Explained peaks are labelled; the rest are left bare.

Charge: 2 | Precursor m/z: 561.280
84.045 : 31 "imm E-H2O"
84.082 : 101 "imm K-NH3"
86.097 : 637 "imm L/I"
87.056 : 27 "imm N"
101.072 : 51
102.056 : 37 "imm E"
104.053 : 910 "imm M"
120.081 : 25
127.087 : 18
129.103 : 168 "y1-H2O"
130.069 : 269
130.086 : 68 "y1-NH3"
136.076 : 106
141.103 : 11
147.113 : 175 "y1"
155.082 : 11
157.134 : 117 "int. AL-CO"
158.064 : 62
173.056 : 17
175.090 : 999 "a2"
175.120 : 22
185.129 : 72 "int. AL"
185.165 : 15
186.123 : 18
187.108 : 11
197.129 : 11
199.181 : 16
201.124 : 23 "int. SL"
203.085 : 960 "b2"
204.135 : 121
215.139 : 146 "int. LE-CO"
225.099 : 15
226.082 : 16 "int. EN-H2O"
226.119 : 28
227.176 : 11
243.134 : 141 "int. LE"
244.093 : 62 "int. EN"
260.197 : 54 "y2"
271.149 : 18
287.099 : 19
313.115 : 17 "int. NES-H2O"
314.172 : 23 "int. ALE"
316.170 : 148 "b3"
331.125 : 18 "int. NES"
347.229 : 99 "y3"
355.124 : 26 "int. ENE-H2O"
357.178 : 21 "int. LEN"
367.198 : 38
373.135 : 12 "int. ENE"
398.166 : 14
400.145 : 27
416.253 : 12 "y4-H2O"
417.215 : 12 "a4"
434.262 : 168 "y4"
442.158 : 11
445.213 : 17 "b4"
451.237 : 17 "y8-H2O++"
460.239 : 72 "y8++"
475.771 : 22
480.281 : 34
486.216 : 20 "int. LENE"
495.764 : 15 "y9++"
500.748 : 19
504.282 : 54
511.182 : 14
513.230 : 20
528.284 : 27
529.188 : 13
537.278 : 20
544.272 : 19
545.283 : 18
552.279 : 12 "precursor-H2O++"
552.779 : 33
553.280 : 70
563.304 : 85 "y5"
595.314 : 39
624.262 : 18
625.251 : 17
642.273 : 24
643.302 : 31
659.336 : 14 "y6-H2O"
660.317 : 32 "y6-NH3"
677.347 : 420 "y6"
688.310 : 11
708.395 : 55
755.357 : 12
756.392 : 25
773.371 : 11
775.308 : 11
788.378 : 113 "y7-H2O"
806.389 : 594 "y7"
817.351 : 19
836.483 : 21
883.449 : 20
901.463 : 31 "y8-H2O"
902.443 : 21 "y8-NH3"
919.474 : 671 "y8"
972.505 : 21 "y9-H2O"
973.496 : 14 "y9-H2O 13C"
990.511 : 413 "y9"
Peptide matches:
1. MALENESSLK, probability 99%
Modifications: none | Formula: C46H80N12O18S | Theoretical neutral mass: 1120.5434 Da | Intensity explained: 83% | Cleavages seen: 9 of 9 | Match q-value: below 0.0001 | Protein match: Uncharacterized protein (GPY51_18235, A0A6L9JSF8) | Residues: 207-216 | Taxon: Photorhabdus laumondii
Probably mixed in: DGNKLDLYGK/2 at m/z 561.79, with 173.056 [b2]; 204.135 [y2]; 287.099 [b3]; 367.198 [y3]; 480.281 [y4]; 528.284 [b5]; 595.314 [y5]; 643.302 [b6]; 708.395 [y6]; 756.392 [b7]; 836.483 [y7]

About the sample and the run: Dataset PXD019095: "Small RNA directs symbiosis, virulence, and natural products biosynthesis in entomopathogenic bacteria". The sample material stems from Photorhabdus laumondii. Digestion enzyme: trypsin. Instrument of acquisition: Q Exactive.